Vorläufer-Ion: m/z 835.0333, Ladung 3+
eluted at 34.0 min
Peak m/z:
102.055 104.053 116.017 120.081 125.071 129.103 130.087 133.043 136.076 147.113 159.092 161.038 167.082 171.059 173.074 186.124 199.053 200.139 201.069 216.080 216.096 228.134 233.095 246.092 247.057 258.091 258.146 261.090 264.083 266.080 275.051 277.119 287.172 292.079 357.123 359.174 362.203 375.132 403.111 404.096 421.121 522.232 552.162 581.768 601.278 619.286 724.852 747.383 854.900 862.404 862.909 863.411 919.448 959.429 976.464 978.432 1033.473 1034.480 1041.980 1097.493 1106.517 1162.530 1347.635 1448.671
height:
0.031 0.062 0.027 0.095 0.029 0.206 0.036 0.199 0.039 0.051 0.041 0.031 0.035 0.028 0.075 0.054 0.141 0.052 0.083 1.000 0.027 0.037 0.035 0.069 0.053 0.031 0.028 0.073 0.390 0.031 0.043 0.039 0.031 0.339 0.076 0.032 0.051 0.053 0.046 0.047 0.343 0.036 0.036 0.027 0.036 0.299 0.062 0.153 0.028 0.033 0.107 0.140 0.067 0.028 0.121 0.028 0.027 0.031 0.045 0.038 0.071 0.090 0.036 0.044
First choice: C[+57.0215]MEMNLFETGKWNDKPC[+57.0215]SQK
Match probability: 99%
Modifications: carbamidomethylation on C1 and carbamidomethylation on C17 | Elemental formula: C105H163N29O34S4 | Calculated mass: 2502.0800 Da | Explained intensity: 69% | Species: Salmo salar | Measured neutral mass: 2502.078 Da | Residues whose order the peaks leave open: C1-M2, F7-E8, G10-K11, S18-Q19
Peak identities:
mz,ion
147.113,y1
362.203,y3
522.232,y4
619.286,y5
747.383,y6
862.404,y7
976.464,y8
1162.530,y9
581.768,y9 2+
1347.635,y11
724.852,y12 2+
862.909,y14 2+
919.448,y15 2+
1041.980,y17 2+
1106.517,y18 2+
292.079,b2
421.121,b3
552.162,b4
129.103,y1-H2O
130.087,y1-NH3
258.146,y2-NH3
601.278,y5-H2O
959.429,y8-NH3
1033.473,y17-NH3 2+
1097.493,y18-H2O 2+
403.111,b3-H2O
133.043,a1
264.083,a2
186.124,internal GK
200.139,internal NL-CO
216.096,internal SQ
228.134,internal NL
233.095,internal ME-CO
246.092,internal MN
258.091,internal PC[+57.0215]
261.090,internal ME
277.119,internal FE
287.172,internal TGK
357.123,internal EMN-H2O
359.174,internal MNL
375.132,internal EMN
102.055,Imm-E
104.053,Imm-M
120.081,Imm-F
159.092,Imm-W
863.411,y14 2+ isotope

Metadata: In terms of species, the sample is from Salmo salar. Sample details: material: blood serum. Digestion was done with trypsin. Instrument used: Q Exactive. Fragmentation used: HCD.